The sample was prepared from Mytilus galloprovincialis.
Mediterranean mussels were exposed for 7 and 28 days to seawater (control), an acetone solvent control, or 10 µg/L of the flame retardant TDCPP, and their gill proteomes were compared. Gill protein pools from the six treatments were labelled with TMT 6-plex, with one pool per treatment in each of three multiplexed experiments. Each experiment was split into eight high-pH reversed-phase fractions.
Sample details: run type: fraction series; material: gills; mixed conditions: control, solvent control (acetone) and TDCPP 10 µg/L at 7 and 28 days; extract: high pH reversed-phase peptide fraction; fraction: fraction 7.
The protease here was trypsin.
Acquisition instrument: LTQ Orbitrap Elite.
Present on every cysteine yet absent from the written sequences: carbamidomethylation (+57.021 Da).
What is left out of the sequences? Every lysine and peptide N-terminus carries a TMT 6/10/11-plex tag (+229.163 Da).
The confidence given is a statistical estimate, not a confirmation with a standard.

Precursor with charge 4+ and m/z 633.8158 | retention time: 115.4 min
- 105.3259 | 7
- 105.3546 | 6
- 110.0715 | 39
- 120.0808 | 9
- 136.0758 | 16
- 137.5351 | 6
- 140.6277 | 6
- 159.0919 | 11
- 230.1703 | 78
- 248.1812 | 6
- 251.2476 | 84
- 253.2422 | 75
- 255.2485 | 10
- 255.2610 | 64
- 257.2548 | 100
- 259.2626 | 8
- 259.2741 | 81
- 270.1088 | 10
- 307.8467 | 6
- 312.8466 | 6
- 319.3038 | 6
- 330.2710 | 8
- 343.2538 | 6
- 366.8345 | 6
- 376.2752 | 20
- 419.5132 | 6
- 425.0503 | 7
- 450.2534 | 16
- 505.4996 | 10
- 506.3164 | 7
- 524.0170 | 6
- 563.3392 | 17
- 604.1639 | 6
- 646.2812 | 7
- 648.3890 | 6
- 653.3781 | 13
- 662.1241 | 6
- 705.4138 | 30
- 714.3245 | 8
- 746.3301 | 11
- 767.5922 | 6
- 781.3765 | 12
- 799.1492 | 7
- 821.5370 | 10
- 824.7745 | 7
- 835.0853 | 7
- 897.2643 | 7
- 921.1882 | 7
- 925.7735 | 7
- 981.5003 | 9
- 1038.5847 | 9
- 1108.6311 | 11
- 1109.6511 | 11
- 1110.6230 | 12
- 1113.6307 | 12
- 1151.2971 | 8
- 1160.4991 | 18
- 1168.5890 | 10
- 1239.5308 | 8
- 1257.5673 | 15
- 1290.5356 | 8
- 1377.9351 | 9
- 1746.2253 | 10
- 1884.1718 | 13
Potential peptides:
1. IYCDKHPGDELTFYCR	very likely, 90%
Modified residues: only the fixed ones | Calculated mass: 2531.2343 Da | Error: -0.1 ppm | Cleavages seen: 6 of 15 | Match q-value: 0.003 | Protein: Tripartite motif-containing protein 2/3 (MGAL_10B088142, A0A8B6EQ81) | Location: 154-169 | Taxon: Mytilus galloprovincialis | Neutral mass: 2531.234 Da | Stretches of unproven order: C3-D4, K5-H6, G8-L11, T12-R16
Fragment ions:
  746.3301 y5
  1160.4991 y9
  1257.5673 y10
  343.2538 b1
  506.3164 b2
  781.3765 b4
  1239.5308 y10-H2O
  110.0715 immonium H
  120.0808 immonium F
  136.0758 immonium Y
  230.1703 intact tag